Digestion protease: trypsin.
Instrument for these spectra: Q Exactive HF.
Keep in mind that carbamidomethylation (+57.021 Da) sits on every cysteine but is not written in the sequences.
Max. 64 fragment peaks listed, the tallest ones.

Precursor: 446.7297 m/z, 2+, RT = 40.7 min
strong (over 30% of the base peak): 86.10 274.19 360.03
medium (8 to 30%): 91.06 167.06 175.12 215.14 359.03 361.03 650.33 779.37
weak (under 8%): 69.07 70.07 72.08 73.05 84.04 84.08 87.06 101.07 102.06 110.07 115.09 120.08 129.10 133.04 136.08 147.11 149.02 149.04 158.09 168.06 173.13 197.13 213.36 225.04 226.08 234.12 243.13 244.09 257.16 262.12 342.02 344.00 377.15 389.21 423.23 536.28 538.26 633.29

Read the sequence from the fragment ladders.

The precursor has m/z 446.7297 and charge 2+, which gives a neutral mass of 891.445 Da.

y ions read from the C-terminal end; the starting point is water plus a proton (19.018):
y1 175.12: +156.10 = R
y2 274.19: +99.07 = V
y3 389.21: +115.02 = D
y4 536.28: +147.07 = F
y5 650.33: +114.05 = N
y6 779.37: +129.04 = E
Taking the last y ion from MH+ leaves 113.08 = L/I

The peptide matched here is IENFDVR; its mass is calculated as 891.445 Da. Caveat: nothing in these steps tells L from I.

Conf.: 0.99
Fragment annotation: y1 at 175.12, y2 at 274.19, y3 at 389.21, y4 at 536.28, y5 at 650.33, y6 at 779.37, b2 at 243.13, y1-NH3 at 158.09, y2-NH3 at 257.16, y5-NH3 at 633.29, a2 at 215.14, int(EN-H2O) at 226.08, int(NF-CO) at 234.12, int(EN) at 244.09, int(NF) at 262.12, int(NFD) at 377.15, immonium V at 72.08, immonium E-H2O at 84.04, immonium L/I at 86.10, immonium N at 87.06, immonium E at 102.06, immonium F at 120.08